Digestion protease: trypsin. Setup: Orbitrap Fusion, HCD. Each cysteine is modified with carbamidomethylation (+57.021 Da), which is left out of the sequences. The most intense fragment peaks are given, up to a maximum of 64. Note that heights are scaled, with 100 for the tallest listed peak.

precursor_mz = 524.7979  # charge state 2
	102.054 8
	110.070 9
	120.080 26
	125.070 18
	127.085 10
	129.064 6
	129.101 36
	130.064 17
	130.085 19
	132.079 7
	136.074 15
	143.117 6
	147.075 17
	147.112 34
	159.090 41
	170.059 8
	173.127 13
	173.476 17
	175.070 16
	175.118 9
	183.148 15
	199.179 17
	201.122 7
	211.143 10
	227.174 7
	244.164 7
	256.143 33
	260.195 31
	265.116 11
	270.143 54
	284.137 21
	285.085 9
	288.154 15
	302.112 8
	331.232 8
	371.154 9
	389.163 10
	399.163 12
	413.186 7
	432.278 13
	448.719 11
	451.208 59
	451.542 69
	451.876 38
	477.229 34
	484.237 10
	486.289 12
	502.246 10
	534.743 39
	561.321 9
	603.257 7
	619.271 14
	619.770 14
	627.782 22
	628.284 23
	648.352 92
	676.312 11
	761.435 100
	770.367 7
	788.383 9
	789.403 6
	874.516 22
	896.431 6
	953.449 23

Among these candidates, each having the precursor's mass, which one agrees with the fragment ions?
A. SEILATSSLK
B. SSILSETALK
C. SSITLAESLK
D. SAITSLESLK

Answer: B
Matching the b and y ions to the spectrum gives 3 for A, 10 for B, 7 for C and 3 for D.

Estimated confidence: 99%
Peak identities: Imm-E 102.05; y1-H2O 129.10; y1-NH3 130.09; a2 147.08; y1 147.11; b2 175.07; y2 260.20; b3-H2O 270.14; b3 288.15; y3 331.23; internal SETA 389.16; y4 432.28; y5 561.32; y6 648.35; y7 761.44; y8 874.52